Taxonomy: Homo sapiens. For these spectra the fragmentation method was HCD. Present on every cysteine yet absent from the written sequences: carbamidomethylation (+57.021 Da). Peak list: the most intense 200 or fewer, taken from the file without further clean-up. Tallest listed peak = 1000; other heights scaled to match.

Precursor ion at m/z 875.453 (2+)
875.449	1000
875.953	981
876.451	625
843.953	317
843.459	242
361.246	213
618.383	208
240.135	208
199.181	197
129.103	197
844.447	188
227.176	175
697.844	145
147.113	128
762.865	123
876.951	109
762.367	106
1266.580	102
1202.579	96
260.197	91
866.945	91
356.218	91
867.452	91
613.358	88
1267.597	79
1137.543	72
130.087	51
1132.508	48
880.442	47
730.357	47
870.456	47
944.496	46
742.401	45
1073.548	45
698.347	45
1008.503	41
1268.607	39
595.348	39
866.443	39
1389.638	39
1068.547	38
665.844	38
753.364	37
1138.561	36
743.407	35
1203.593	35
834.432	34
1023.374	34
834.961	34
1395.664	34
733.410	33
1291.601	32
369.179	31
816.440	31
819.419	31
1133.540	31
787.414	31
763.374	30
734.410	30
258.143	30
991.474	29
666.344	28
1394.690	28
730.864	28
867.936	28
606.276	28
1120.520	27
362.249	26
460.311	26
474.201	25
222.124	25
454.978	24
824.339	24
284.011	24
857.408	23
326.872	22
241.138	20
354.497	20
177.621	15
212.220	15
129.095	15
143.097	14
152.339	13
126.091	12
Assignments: 147.11 y1, 260.20 y2, 361.25 y3, 460.31 y4, 618.38 y6, 733.41 y7, 880.44 y8, 1008.50 y9, 1137.54 y10, 1266.58 y11, 1394.69 y12, 697.84 y12²⁺, 762.37 y13²⁺, 227.18 b2, 356.22 b3, 613.36 b5, 742.40 b6, 870.46 b7, 1132.51 b9, 1389.64 b12, 129.10 y1-H2O, 130.09 y1-NH3, 816.44 y8-CH4SO, 991.47 y9-NH3, 1073.55 y10-CH4SO, 1120.52 y10-NH3, 665.84 y12-CH4SO²⁺, 753.36 y13-H2O²⁺, 595.35 b5-H2O, 199.18 a2, 866.44 parent-H2O²⁺, 866.95 parent-NH3²⁺, 875.45 parent²⁺, 240.14 int EK-H2O, 258.14 int EK, 241.14 int EK-H2O+i, 362.25 y3+i, 666.34 y12-CH4SO²⁺+i, 698.35 y12²⁺+i, 734.41 y7+i, 743.41 b6+i, 762.87 y13²⁺+i, 867.45 parent-NH3²⁺+i, 875.95 parent²⁺+i, 876.45 parent²⁺+2i, 876.95 parent²⁺+3i
Proposed peptide: LLEKEEQM[+15.9949]DGTVTLK
Chance of being right: 0.99
Competing matches: -
Modified residues: oxidation on M8 | Molecular formula: C74H128N18O28S | Monoisotopic mass: 1748.8866 Da | Explained intensity: 76% | Cleavages seen: 12 of 14 | Organism: Homo sapiens | Precursor neutral mass: 1748.891 Da | Order not fixed by the main ion series: G10-T11